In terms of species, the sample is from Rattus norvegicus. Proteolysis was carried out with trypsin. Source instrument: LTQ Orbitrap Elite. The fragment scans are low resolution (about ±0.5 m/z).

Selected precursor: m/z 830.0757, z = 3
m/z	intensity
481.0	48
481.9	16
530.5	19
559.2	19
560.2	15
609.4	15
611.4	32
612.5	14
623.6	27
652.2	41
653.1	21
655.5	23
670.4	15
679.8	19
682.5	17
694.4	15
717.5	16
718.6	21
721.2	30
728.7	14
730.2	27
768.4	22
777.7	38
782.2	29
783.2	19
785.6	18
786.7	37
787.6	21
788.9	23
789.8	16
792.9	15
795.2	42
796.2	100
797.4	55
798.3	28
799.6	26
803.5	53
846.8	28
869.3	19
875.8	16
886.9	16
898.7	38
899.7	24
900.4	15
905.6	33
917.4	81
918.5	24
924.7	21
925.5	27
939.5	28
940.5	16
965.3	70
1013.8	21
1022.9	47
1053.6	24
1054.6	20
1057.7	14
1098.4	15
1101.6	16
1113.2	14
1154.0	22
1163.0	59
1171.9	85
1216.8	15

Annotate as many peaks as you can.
{"y6": 803.5, "y7": 917.4, "y9": 1101.6, "y14^2": 796.2, "y15^2": 846.8, "y19^2": 1053.6, "b6": 682.5, "b8": 898.7, "b13^2": 694.4, "b14^2": 730.2, "b15^2": 786.7, "b18^2": 965.3, "b19^2": 1022.9, "b20^2": 1098.4, "b21^2": 1171.9, "y7-NH3": 900.4, "b14-H2O^2": 721.2, "b15-H2O^2": 777.7, "b8 iso1": 899.7, "y7 iso1": 918.5}

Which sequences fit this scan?
LRLTVVDTPGYGDAINSRDC[Trioxidation]FK [85%]

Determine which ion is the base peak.
The ion y14^2 gives the peak at m/z 796.2; it corresponds to the last 14 residues (PGYGDAINSRDCFK), charge 2+.